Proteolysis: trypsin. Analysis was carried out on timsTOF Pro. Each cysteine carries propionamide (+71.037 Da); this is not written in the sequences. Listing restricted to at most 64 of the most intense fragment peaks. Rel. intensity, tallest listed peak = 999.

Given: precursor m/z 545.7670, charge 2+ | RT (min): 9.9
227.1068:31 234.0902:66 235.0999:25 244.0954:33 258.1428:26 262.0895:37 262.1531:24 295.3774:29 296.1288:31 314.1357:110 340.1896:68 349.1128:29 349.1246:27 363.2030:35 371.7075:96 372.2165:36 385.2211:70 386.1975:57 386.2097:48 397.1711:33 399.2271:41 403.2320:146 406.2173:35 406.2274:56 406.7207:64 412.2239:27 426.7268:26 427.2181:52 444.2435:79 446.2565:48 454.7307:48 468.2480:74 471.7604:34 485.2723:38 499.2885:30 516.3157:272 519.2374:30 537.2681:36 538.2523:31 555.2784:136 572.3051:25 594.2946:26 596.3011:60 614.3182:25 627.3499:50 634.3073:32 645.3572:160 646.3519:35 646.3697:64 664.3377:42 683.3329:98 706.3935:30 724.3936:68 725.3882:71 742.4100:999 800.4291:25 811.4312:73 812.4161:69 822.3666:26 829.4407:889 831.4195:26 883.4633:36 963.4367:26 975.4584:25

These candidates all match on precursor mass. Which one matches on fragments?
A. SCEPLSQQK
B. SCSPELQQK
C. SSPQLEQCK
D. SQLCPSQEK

Final answer: B, SCSPELQQK.

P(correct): 99%
Peak identities: 234.0902 a2, 258.1428 y2-NH3, 262.0895 b2, 314.1357 int. SPE, 340.1896 int. PEL, 349.1128 b3, 371.7075 y6^2, 385.2211 y3-H2O, 386.1975 y3-NH3, 403.2320 y3, 406.2173 y7-H2O^2, 427.2181 int. SPEL, 468.2480 int. PELQ, 499.2885 y4-NH3, 516.3157 y4, 596.3011 int. PELQQ, 627.3499 y5-H2O, 645.3572 y5, 724.3936 y6-H2O, 725.3882 y6-NH3, 742.4100 y6, 811.4312 y7-H2O, 812.4161 y7-NH3, 829.4407 y7